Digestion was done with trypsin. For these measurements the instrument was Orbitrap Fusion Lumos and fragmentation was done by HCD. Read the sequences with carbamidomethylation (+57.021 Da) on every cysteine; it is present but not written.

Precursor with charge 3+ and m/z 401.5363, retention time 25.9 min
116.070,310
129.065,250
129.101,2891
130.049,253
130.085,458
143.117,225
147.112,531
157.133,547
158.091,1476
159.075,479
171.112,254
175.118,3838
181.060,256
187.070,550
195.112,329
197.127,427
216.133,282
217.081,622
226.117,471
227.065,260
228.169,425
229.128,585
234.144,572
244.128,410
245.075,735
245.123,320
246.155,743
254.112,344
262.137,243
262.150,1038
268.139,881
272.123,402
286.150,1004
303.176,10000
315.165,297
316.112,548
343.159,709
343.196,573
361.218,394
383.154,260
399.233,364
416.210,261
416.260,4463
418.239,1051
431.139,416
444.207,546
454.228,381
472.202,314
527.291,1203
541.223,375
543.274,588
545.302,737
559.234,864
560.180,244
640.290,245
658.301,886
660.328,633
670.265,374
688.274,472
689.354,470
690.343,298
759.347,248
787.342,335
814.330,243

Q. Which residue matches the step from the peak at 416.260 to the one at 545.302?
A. It works out to 129.042, which fits glutamine (Q) with deamidation (residue mass 129.043).

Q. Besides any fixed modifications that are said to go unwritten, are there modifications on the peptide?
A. Modified: yes (deamidation on Q7).

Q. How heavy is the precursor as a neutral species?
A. Multiplying (m/z − 1.00728) by 3 gives a neutral mass of 1201.587 Da.

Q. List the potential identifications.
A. VKDAEDQ(deam)LGAR [0.95]

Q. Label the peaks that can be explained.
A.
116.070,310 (unassigned)
129.065,250 (internal-GA)
129.101,2891 (unassigned)
130.049,253 (unassigned)
130.085,458 (unassigned)
143.117,225 (internal-LG-CO)
147.112,531 (unassigned)
157.133,547 (unassigned)
158.091,1476 (y1-NH3)
159.075,479 (internal-DA-CO)
171.112,254 (internal-LG)
175.118,3838 (y1)
181.060,256 (unassigned)
187.070,550 (internal-DA)
195.112,329 (unassigned)
197.127,427 (unassigned)
216.133,282 (internal-KD-CO)
217.081,622 (internal-ED-CO)
226.117,471 (unassigned)
227.065,260 (internal-ED-H2O)
228.169,425 (b2)
229.128,585 (y2-NH3)
234.144,572 (unassigned)
244.128,410 (internal-KD)
245.075,735 (internal-ED)
245.123,320 (unassigned)
246.155,743 (y2)
254.112,344 (unassigned)
262.137,243 (unassigned)
262.150,1038 (unassigned)
268.139,881 (unassigned)
272.123,402 (unassigned)
286.150,1004 (y3-NH3)
303.176,10000 (y3)
315.165,297 (internal-KDA)
316.112,548 (internal-DAE)
343.159,709 (unassigned)
343.196,573 (b3)
361.218,394 (unassigned)
383.154,260 (unassigned)
399.233,364 (y4-NH3)
416.210,261 (unassigned)
416.260,4463 (y4)
418.239,1051 (unassigned)
431.139,416 (internal-DAED)
444.207,546 (internal-KDAE)
454.228,381 (unassigned)
472.202,314 (unassigned)
527.291,1203 (unassigned)
541.223,375 (unassigned)
543.274,588 (b5)
545.302,737 (y5)
559.234,864 (unassigned)
560.180,244 (unassigned)
640.290,245 (b6-H2O)
658.301,886 (b6)
660.328,633 (y6)
670.265,374 (unassigned)
688.274,472 (unassigned)
689.354,470 (unassigned)
690.343,298 (unassigned)
759.347,248 (a7)
787.342,335 (b7)
814.330,243 (unassigned)

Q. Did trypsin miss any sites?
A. 1; cleavage was missed after K2.